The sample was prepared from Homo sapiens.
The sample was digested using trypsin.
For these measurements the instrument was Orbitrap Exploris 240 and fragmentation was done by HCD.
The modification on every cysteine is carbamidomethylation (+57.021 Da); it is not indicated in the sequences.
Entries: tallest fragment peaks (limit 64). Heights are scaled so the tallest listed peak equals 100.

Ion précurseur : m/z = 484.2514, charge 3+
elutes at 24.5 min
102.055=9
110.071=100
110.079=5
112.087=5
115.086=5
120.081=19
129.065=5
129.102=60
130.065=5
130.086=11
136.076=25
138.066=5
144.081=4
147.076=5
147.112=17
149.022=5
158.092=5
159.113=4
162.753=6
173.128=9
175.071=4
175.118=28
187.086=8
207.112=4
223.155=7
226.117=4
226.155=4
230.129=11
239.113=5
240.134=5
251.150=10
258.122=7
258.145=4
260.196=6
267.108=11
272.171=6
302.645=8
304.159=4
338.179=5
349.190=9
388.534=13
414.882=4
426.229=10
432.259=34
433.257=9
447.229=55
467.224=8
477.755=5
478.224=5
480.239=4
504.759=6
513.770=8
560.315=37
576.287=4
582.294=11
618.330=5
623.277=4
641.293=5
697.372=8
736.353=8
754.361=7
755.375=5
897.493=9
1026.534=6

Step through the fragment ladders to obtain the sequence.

Precursor record: m/z 484.2514 | charge 3+ | neutral mass 1449.732 Da.

y series, C-terminal end first, starting from the mass of water plus a proton (19.018):
y1 175.118: +156.100 = R
y(n) 447.229: +272.111 = residues not identified by this step
y(n) 560.315: +113.086 = L/I
y(n) 697.372: +137.057 = H
y(n) 897.493: +200.121 = a gap that could be L/I + S, or T + V
y(n) 1026.534: +129.041 = E
From the last y ion to the intact peptide (MH+): 424.21 = residues not identified by this step

b series read N-terminus first; origin at a proton (1.007):
b2 175.071: +174.064 = tentatively S + S
b(n) 641.293: +466.222 = residues not identified by this step
b(n) 754.361: +113.068 = L/I

The complement of y 1026.534 lies 250.14 from b 175.071: a gap that could be H + L/I
The complement of y 897.493 lies 87.04 from b 641.293: S

These steps get as far as [gap 174.064][gap 250.14]ESLHL[gap 272.111]R, leaving the gaps open. Leu and Ile weigh the same, so both are written L.

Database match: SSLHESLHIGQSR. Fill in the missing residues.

174.064 Da is SS, whose residues add up to 174.064.
250.14 Da is LH, whose residues add up to 250.143.
272.111 Da is GQS, whose residues add up to 272.112.
Its calculated mass is 1449.732 Da, and the precursor gives 1449.732.

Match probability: 0.99
Identified fragments: 102.055 (immonium E) | 110.071 (immonium H) | 112.087 (immonium R-NH3) | 147.076 (a(2)) | 158.092 (y(1)-NH3) | 175.071 (b(2)) | 175.118 (y(1)) | 223.155 (int(LH-CO)) | 239.113 (int(HE-CO)) | 251.150 (int(LH)) | 267.108 (int(HE)) | 338.179 (int(SLH)) | 349.190 (y(6)^2+) | 388.534 (y(10)^3+) | 426.229 (y(11)^3+) | 447.229 (y(4)) | 467.224 (int(SLHE)) | 504.759 (y(9)-H2O^2+) | 513.770 (y(9)^2+) | 560.315 (y(5)) | 582.294 (y(10)^2+) | 623.277 (b(6)-H2O) | 641.293 (b(6)) | 697.372 (y(6)) | 736.353 (b(7)-H2O) | 754.361 (b(7)) | 897.493 (y(8)) | 1026.534 (y(9))